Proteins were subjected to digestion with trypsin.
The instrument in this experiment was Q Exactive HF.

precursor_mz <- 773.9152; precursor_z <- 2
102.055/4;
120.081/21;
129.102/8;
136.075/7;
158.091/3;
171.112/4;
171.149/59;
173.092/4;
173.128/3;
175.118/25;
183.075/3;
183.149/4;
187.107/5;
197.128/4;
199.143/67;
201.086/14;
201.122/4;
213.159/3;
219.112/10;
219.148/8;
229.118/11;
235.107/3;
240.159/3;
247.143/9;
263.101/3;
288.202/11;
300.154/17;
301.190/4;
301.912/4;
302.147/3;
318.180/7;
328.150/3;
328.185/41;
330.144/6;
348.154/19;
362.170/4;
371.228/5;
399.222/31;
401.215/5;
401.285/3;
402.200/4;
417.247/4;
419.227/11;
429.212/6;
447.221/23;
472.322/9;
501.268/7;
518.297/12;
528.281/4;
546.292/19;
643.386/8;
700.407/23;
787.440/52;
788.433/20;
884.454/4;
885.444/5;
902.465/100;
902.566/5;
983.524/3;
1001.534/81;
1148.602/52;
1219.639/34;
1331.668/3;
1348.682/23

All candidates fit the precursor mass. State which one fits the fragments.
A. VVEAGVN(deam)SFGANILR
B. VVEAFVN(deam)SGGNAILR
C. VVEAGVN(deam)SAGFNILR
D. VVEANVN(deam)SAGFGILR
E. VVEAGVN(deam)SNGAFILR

VVEAFVN(deam)SGGNAILR, choice B. Ion types: b and y; matched: 11 for A, 17 for B, 11 for C, 10 for D and 10 for E.

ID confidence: 0.99
Matched peaks:
- 175.12: y1
- 288.20: y2
- 401.29: y3
- 472.32: y4
- 643.39: y6
- 700.41: y7
- 787.44: y8
- 902.47: y9
- 1001.53: y10
- 501.27: y10 2+
- 1148.60: y11
- 1219.64: y12
- 1348.68: y13
- 199.14: b2
- 328.19: b3
- 399.22: b4
- 546.29: b5
- 158.09: y1-NH3
- 884.45: y9-H2O
- 885.44: y9-NH3
- 983.52: y10-H2O
- 528.28: b5-H2O
- 171.15: a2
- 371.23: a4
- 518.30: a5
- 173.09: EA-CO internal
- 183.08: EA-H2O internal
- 201.09: EA internal
- 201.12: VE-CO internal
- 219.11: AF internal
- 219.15: FV-CO internal
- 229.12: VE internal
- 247.14: FV internal
- 300.15: VEA internal
- 318.18: AFV internal
- 330.14: EAF-H2O internal
- 348.15: EAF internal
- 362.17: FVN(deam) internal
- 447.22: VEAF internal
- 102.06: imm. E
- 120.08: imm. F